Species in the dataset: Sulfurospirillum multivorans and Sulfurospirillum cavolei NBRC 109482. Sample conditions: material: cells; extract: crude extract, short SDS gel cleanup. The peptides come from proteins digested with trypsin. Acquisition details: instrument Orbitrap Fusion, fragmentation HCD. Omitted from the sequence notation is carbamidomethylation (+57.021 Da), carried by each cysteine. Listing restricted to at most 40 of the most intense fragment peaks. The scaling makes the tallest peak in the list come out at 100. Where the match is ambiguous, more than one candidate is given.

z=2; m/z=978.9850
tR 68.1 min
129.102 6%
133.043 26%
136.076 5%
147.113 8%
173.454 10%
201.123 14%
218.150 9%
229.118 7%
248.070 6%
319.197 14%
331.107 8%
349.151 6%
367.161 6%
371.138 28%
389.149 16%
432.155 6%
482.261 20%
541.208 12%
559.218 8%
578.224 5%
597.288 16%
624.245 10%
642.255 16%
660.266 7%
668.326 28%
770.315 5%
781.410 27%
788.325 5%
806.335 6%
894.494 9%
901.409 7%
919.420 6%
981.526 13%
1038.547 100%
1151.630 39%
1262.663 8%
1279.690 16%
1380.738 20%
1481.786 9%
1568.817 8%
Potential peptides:
- EVCSTTQIGSIIADYTAK (very high)
PTMs: only the fixed ones | Backbone bonds with an ion: 16 of 17 | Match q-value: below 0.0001 | Source protein: 3-isopropylmalate dehydrogenase (leuB, A0AA86AN23) | Location: 339-356 | Observed mass: 1955.955 Da
Matched peaks: 147.113 y1+ +K; 218.150 y2+ +A; 319.197 y3+ +T; 482.261 y4+ +Y; 597.288 y5+ +D; 668.326 y6+ +A; 781.410 y7+ +I; 894.494 y8+ +I; 981.526 y9+ +S; 1038.547 y10+ +G; 1151.630 y11+ +I; 1279.690 y12+ +Q; 1380.738 y13+ +T; 1481.786 y14+ +T; 1568.817 y15+ +S; 229.118 b2+ +EV; 389.149 b3+ +C; 806.335 b7+; 919.420 b8+ +I; 129.102 y1-H2O+; 1262.663 y12-NH3+; 371.138 b3-H2O+; 559.218 b5-H2O+; 660.266 b6-H2O+; 788.325 b7-H2O+; 901.409 b8-H2O+; 201.123 a2+; 248.070 internal CS; 133.043 imm(C(cam)); 136.076 imm(Y)